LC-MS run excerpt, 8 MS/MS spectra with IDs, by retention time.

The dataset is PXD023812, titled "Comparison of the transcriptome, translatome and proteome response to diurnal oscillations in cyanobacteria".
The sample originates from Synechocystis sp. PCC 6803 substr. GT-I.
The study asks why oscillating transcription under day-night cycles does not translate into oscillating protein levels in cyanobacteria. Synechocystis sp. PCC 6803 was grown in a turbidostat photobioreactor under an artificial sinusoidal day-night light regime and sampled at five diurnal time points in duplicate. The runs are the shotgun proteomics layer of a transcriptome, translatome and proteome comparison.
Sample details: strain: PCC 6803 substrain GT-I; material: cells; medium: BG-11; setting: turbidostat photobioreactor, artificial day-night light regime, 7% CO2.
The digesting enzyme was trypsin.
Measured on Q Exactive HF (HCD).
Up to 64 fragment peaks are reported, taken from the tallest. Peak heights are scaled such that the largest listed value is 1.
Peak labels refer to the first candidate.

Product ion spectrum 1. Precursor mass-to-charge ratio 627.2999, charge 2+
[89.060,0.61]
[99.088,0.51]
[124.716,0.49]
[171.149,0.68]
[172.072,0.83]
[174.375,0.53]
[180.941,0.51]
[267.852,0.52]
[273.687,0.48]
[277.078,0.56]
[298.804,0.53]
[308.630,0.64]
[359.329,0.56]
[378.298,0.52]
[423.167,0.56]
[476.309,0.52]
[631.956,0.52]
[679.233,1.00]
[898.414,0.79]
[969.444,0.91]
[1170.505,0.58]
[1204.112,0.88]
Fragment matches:
- 969.44: y9
- 172.07: b2
- 898.41: y8
Best match: GNIAGC[+57.0215]YVQSGK, probability 0.90

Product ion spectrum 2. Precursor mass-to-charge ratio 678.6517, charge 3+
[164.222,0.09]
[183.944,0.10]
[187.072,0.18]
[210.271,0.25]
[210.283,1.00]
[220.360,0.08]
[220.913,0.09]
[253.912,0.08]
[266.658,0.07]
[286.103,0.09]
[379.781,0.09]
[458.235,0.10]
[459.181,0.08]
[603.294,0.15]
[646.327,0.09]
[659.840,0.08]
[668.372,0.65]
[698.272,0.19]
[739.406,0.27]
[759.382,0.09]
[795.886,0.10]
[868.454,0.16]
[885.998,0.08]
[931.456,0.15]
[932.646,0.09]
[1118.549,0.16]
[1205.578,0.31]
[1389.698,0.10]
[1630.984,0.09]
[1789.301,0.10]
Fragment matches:
- 668.37: y6
- 1205.58: y11
- 739.41: y7
- 698.27: b7-18
- 187.07: internal EG
- 868.45: y8
- 1118.55: y10
- 603.29: y11(2+)
- 795.89: y15(2+)
- 458.24: y4
- 659.84: y12(2+)
Best match: QEGESGQISSYEAPIHSSK, probability 0.90

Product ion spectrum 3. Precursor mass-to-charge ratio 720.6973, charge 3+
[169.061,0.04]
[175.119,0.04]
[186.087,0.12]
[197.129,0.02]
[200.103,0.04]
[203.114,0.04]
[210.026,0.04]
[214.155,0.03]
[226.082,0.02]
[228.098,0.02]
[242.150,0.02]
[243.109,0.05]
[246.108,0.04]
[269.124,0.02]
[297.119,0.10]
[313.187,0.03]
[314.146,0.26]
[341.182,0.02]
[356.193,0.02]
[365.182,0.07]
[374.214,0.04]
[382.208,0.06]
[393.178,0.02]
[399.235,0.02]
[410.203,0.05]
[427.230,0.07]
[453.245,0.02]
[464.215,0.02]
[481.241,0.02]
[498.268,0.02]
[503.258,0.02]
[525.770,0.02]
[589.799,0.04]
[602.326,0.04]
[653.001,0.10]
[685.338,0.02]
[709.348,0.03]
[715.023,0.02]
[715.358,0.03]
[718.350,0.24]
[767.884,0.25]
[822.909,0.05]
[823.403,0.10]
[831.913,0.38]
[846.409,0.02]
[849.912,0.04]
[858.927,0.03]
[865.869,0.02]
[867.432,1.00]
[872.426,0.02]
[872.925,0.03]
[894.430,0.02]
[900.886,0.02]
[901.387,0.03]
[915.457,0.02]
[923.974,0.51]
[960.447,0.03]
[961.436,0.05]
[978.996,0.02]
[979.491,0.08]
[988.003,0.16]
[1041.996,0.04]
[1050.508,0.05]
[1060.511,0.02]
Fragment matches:
- 867.43: y14(2+)
- 923.97: y15(2+)
- 831.91: y13(2+)
- 314.15: b3
- 767.88: y12(2+)
- 718.35: y11(2+)
- 988.00: y16(2+)
- 186.09: b2
- 297.12: b3-17
- 823.40: y13-17(2+)
- 979.49: y16-17(2+)
- 427.23: b4
- 243.11: internal NQ
- 822.91: y13-18(2+)
- 410.20: b4-17
- 169.06: b2-17
- 200.10: internal AQ
- 589.80: y9(2+)
- 175.12: y1
- 602.33: y5
- 374.21: y3
- 214.16: internal QL-28
- 715.36: b12(2+)
- 313.19: internal QLA
- 858.93: y14-17(2+)
- 709.35: y11-18(2+)
- 894.43: y7
- 498.27: b5
- 525.77: y8(2+)
- 915.46: y15-17(2+)
- 356.19: internal NQL
- 242.15: internal QL
- 481.24: b5-17
- 399.24: a4
- 979.00: y16-18(2+)
- 503.26: y4
- 715.02: precursor-17(3+)
Best match: ANQLAQVEQQRYEVEQAR, probability 0.99

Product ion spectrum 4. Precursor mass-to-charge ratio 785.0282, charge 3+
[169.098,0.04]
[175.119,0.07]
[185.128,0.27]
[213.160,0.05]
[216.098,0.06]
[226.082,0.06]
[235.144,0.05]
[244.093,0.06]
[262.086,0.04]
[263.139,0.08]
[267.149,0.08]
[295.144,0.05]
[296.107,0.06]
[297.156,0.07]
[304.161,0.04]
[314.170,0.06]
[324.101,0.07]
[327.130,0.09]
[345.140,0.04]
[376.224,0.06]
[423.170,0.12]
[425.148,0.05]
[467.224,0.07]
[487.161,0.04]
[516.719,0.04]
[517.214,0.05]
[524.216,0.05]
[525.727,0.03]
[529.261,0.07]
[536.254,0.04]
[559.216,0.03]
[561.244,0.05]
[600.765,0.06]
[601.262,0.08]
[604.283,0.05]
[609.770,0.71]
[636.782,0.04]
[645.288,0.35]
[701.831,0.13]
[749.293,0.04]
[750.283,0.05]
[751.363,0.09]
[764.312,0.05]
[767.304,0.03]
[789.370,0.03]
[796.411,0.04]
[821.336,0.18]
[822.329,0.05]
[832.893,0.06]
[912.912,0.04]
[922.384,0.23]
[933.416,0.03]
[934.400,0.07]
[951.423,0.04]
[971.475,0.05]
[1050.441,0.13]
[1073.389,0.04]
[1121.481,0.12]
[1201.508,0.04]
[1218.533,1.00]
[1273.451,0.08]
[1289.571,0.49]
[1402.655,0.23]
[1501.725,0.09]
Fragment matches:
- 1218.53: y10
- 609.77: y10(2+)
- 1289.57: y11
- 645.29: y11(2+)
- 185.13: b2
- 1402.66: y12
- 922.38: y7
- 821.34: y6
- 701.83: y12(2+)
- 1050.44: y8
- 1121.48: y9
- 423.17: internal C[+57.0215]YV
- 751.36: y13(2+)
- 1501.73: y13
- 327.13: internal ENT-18
- 263.14: internal YV
- 601.26: y10-17(2+)
- 297.16: internal PAQ
- 324.10: internal C[+57.0215]Y
- 467.22: y3
- 934.40: b8-17
- 529.26: b5
- 175.12: y1
- 244.09: internal EN
- 600.77: y10-18(2+)
- 226.08: internal EN-18
- 296.11: internal C[+57.0215]Y-28
- 216.10: internal NT
- 832.89: y14(2+)
- 314.17: b3
- 376.22: internal YVI
- 604.28: y4
- 517.21: y8-17(2+)
- 524.22: internal TC[+57.0215]YV
- 425.15: internal TC[+57.0215]Y
- 235.14: internal YV-28
- 561.24: y9(2+)
- 213.16: internal VI
- 764.31: y5
- 912.91: y15(2+)
- 951.42: b8
- 169.10: internal AP
- 345.14: internal ENT
- 516.72: y8-18(2+)
- 1201.51: y10-17
- 262.09: internal TC[+57.0215]
- 304.16: y2
- 536.25: internal C[+57.0215]YVI
- 525.73: y8(2+)
- 933.42: b8-18
Best match: AIENTC[+57.0215]YVIAPAQTGC[+57.0215]HYER, probability 0.99

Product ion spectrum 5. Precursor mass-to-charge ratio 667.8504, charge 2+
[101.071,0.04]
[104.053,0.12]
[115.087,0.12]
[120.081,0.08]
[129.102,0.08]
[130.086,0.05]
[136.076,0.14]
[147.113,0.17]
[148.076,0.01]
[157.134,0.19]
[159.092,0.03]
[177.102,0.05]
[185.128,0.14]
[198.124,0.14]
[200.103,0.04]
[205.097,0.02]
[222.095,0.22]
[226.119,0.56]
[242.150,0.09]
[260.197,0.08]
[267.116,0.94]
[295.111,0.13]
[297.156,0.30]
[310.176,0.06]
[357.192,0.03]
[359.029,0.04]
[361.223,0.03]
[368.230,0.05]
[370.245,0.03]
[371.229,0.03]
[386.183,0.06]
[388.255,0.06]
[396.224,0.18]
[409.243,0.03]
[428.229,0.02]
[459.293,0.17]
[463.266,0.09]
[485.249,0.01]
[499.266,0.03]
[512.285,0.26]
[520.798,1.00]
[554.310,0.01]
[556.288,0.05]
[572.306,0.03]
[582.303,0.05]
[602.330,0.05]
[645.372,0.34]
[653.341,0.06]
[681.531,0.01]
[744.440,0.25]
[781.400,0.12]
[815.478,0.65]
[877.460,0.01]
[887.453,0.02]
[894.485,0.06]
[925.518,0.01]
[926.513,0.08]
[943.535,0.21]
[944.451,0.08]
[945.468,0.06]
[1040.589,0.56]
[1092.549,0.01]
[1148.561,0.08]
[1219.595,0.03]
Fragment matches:
- 520.80: y9(2+)
- 267.12: a2
- 815.48: y7
- 1040.59: y9
- 226.12: internal PQ
- 645.37: y5
- 297.16: internal PQA
- 512.29: y9-17(2+)
- 744.44: y6
- 943.54: y8
- 396.22: internal PQAV
- 147.11: y1
- 459.29: y4
- 136.08: immonium Y
- 198.12: internal PQ-28
- 295.11: b2
- 104.05: immonium M
- 242.15: internal QI
- 926.51: y8-17
- 260.20: y2
- 129.10: y1-18
- 653.34: internal PQAVWA
- 386.18: internal WAQ
- 388.26: y3
- 602.33: y10(2+)
- 582.30: internal PQAVW
- 130.09: y1-17
- 101.07: immonium Q
- 200.10: internal QA
- 370.25: y3-18
- 357.19: internal AVW
- 499.27: internal WAQI
- 159.09: immonium W
- 371.23: y3-17
- 428.23: internal AVWA
- 485.25: internal QAVW
Best match: MYPQAVWAQIK, probability 0.99

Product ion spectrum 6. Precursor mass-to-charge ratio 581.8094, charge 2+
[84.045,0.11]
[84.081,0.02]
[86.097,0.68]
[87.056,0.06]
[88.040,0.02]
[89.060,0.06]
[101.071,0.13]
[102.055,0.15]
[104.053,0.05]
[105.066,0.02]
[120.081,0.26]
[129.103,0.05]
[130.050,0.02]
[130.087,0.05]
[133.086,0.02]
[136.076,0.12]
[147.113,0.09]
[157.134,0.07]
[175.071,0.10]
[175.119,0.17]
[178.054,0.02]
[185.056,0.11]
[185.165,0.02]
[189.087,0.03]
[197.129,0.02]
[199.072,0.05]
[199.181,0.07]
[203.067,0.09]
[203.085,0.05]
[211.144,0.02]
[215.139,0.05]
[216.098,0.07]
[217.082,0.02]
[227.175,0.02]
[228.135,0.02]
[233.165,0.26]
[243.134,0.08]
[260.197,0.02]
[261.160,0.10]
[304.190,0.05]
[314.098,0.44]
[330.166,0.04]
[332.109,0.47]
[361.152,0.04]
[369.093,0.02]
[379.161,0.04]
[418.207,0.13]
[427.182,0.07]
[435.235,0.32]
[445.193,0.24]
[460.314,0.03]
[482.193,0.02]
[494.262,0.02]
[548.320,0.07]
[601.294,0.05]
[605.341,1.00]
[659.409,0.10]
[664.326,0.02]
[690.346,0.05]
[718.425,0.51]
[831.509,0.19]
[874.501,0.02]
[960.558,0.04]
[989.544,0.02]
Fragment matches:
- 605.34: y5
- 86.10: immonium L/I
- 718.43: y6
- 332.11: b3
- 314.10: b3-18
- 435.24: y3
- 445.19: b4
- 831.51: y7
- 175.12: y1
- 102.06: immonium E
- 418.21: y3-17
- 136.08: immonium Y
- 84.05: immonium E-18
- 185.06: b2-18
- 175.07: a2
- 203.07: b2
- 243.13: internal EL
- 427.18: b4-18
- 548.32: y4
- 199.18: internal LI-28
- 199.07: internal SE-18
- 215.14: internal EL-28
- 960.56: y8
- 330.17: internal SEL
- 189.09: internal SE-28
- 227.18: internal LI
- 217.08: internal SE
- 211.14: internal IP
- 88.04: a1
Best match: DSELIGIPYR, probability 0.99

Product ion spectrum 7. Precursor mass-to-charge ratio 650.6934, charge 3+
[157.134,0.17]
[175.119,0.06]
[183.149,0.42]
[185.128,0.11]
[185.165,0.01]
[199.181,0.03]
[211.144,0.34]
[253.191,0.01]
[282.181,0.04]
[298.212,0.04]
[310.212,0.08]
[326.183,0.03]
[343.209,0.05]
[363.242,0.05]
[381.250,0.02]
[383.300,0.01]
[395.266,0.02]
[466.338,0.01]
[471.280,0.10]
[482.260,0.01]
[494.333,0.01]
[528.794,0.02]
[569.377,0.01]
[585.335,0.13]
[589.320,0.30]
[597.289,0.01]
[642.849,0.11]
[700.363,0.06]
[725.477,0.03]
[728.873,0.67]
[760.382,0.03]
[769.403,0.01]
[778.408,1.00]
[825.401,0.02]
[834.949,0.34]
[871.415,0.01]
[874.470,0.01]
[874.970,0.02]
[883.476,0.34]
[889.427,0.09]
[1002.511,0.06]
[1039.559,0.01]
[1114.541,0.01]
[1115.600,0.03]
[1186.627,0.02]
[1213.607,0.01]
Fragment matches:
- 778.41: y14(2+)
- 728.87: y13(2+)
- 183.15: internal LP-28
- 211.14: internal LP
- 834.95: y15(2+)
- 883.48: y16(2+)
- 589.32: y16(3+)
- 157.13: a2
- 585.34: y10(2+)
- 185.13: b2
- 642.85: y11(2+)
- 471.28: y8(2+)
- 310.21: internal PLV
- 175.12: y1
- 700.36: y12(2+)
- 363.24: y6(2+)
- 343.21: y3
- 282.18: b3
- 326.18: y3-17
- 725.48: y6
- 395.27: b4
- 528.79: y9(2+)
- 874.97: y16-17(2+)
- 769.40: y14-18(2+)
- 569.38: y5
- 874.47: y16-18(2+)
- 482.26: internal PLVGD
- 466.34: a5
- 1039.56: y9-17
- 494.33: b5
- 597.29: internal PLVGDD
Best match: ALPLVGDDIDTDRIIPAR, probability 0.99

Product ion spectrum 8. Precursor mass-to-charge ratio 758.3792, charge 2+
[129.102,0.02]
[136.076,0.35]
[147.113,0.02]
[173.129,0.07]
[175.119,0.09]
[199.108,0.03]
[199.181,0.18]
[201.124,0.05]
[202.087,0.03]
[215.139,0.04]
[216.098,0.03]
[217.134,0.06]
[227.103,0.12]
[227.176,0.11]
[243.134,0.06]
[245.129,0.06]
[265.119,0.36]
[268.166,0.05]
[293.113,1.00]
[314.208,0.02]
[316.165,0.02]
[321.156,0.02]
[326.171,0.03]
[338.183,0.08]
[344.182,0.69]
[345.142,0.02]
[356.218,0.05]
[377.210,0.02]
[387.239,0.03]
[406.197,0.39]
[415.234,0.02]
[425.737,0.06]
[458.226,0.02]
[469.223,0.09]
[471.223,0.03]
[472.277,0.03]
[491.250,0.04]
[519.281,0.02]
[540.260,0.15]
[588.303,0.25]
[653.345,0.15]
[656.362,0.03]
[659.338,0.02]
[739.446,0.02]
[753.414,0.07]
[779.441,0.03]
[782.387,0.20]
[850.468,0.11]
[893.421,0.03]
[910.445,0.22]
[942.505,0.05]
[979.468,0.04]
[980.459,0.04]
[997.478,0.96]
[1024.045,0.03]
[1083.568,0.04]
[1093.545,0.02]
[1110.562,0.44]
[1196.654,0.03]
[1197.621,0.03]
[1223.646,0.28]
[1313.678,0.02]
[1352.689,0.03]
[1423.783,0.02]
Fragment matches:
- 293.11: b2
- 997.48: y8
- 1110.56: y9
- 406.20: b3
- 265.12: a2
- 136.08: immonium Y
- 1223.65: y10
- 588.30: b5-18
- 910.45: y7
- 782.39: y6
- 199.18: internal LL-28
- 540.26: y4
- 653.35: y5
- 227.18: internal LL
- 469.22: y3
- 175.12: y1
- 338.18: y2
- 173.13: internal LS-28
- 243.13: internal EL
- 201.12: internal LS
- 356.22: internal ELL
- 980.46: y8-17
- 979.47: y8-18
- 215.14: internal EL-28
- 893.42: y7-17
- 216.10: internal SQ
- 1352.69: y11
- 1093.55: y9-17
- 314.21: internal LLS
- 519.28: b4
- 321.16: y2-17
- 345.14: internal SQE
- 458.23: internal LSQE
Best match: YELLSQELAMYR, probability 0.99